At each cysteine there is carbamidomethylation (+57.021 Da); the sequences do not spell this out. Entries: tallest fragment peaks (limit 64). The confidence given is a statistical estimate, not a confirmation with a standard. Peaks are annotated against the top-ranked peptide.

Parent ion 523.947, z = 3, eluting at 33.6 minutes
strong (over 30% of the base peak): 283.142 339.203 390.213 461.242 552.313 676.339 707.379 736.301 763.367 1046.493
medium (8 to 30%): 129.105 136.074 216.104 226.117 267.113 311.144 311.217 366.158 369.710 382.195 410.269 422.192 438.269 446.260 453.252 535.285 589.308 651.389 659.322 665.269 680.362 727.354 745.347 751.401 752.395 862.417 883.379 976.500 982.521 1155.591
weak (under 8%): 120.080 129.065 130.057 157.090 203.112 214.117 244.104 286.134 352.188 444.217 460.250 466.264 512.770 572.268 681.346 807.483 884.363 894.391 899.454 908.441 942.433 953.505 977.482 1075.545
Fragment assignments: 129.105 is a2 | 226.117 is PGA internal | 339.203 is PGAI internal | 382.195 is b5 | 390.213 is y3 | 438.269 is PGAIV internal | 444.217 is y4-NH3 | 461.242 is y4 | 552.313 is PGAIVN internal | 572.268 is y5-NH3 | 589.308 is y5 | 659.322 is y6-NH3 | 676.339 is y6 | 707.379 is y14 2+ | 745.347 is y7-H2O | 763.367 is y7 | 807.483 is b9 | 862.417 is y8 | 976.500 is y9 | 1075.545 is y10
Match: GVPGAIVNVSSQASQR, 70%; GAPGVIVNVSSQASQR, 20%
Another sequence also explains some of the peaks.

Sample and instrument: The proteins underwent trypsin digestion.